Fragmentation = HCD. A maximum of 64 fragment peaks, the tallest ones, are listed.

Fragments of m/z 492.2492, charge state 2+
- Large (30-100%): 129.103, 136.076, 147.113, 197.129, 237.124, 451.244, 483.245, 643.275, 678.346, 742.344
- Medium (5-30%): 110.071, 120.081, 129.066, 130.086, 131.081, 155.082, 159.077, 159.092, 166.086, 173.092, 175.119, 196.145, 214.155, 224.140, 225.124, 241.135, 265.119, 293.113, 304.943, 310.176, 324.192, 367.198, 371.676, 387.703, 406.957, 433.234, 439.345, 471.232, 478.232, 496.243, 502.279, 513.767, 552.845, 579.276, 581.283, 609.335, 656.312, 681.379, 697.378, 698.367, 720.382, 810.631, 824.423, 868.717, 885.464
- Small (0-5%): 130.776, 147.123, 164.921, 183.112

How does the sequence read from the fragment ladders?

Taking the precursor at m/z 492.2492 with its charge of 2+, we get a neutral mass of 982.484 Da.

y series (read from the C-terminus; start 19.018, water plus a proton):
y1 147.113: +128.095 = K
y2 310.176: +163.063 = Y
y3 367.198: +57.022 = G
y4 496.243: +129.045 = E
y5 643.275: +147.032 = M(+15.99)
y6 742.344: +99.069 = V
End of the y ladder to MH+: 241.15 = a gap consistent with L/I + Q

Combined: [241.15 Da]VM[Oxidation]EGYK. These steps give only the mass of each gap.

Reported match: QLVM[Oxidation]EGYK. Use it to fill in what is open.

241.15 = QL (calculated 241.143)
Calculated mass 982.479 Da; observed 982.484 Da.

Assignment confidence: 99%
Fragment annotation: [(147.11, "y1"), (310.18, "y2"), (367.20, "y3"), (496.24, "y4"), (643.28, "y5"), (742.34, "y6"), (371.68, "y6 2+"), (129.10, "y1-H2O"), (130.09, "y1-NH3"), (478.23, "y4-H2O"), (579.28, "y5-CH4SO"), (678.35, "y6-CH4SO"), (224.14, "b2-H2O"), (225.12, "b2-NH3"), (324.19, "b3-NH3"), (471.23, "b4-NH3"), (656.31, "b6-H2O"), (214.16, "a2"), (483.25, "parent-H2O 2+"), (136.08, "imm. Y")]